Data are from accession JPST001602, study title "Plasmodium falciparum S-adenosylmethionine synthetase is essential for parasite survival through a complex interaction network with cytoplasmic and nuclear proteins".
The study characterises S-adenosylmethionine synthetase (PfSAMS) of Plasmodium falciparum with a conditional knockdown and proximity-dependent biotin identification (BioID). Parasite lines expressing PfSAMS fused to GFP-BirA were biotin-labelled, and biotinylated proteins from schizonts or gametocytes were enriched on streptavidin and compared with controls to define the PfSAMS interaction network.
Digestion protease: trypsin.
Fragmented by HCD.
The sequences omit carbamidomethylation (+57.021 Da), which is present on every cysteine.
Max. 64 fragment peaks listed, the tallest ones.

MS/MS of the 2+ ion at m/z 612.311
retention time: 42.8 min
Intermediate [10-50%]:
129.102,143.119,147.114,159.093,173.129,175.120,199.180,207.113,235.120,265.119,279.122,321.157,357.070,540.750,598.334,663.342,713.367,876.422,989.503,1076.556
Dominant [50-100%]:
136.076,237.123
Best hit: FSLYDIFYR 99%
PTMs: none
Elemental formula: C61H82N12O15
Intensity explained: 42%
Measured neutral mass: 1222.607 Da
Marked peaks: imm. Y at 136.076 | y6 at 876.422 | y5 at 713.367 | y7 at 989.503 | y8 at 1076.556 | y4 at 598.334 | y1 at 175.120 | a2 at 207.113 | y2-NH3 at 321.157